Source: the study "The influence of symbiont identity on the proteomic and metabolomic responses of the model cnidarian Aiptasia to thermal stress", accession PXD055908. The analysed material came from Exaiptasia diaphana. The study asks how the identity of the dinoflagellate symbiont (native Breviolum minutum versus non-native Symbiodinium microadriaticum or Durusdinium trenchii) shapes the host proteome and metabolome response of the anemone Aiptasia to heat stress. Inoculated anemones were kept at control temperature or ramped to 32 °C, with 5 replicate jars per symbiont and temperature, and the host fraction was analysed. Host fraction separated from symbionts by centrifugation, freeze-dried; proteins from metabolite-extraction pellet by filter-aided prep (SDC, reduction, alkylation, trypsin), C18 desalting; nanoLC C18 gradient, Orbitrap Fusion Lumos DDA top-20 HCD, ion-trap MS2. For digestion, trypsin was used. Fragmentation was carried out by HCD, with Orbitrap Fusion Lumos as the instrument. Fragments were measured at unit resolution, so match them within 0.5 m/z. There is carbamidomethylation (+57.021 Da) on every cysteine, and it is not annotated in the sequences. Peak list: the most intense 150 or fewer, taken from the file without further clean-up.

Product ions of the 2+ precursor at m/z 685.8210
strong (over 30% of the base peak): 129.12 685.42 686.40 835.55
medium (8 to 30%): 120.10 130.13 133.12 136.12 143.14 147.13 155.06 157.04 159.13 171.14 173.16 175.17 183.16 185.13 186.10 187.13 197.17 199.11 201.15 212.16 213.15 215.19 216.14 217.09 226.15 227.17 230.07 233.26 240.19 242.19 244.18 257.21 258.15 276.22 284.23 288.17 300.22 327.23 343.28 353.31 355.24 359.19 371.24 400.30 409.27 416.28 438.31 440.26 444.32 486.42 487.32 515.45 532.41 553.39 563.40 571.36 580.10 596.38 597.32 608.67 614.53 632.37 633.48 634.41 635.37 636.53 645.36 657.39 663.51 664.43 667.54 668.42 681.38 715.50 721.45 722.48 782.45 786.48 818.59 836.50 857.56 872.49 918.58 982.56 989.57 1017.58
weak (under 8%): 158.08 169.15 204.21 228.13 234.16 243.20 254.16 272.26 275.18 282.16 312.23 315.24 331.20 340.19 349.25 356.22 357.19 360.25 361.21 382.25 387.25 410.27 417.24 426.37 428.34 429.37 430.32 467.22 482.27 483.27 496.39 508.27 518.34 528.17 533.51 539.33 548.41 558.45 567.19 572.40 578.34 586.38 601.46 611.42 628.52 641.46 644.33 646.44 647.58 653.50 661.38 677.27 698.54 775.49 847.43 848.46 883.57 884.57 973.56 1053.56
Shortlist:
- ESTAM[+15.9949]NSFAGALR | 99%
PTMs: oxidation on M5
Bond coverage: 11 of 12
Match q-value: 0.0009
Species: Exaiptasia diaphana
Neutral mass: 1369.627 Da
Residues whose order the peaks leave open: E1-S2
Assignments: immonium F = 120.10 | y1 = 175.17 | b2-18 = 199.11 | b2 = 217.09 | y2 = 288.17 | y3 = 359.19 | b4-18 = 371.24 | y4 = 416.28 | y4 iso1 = 417.24 | y5 = 487.32 | a5 = 508.27 | y6 = 634.41 | y6 iso1 = 635.37 | y7 = 721.45 | y7 iso1 = 722.48 | y8 = 835.55 | y8 iso1 = 836.50 | y9 = 982.56 | y10 = 1053.56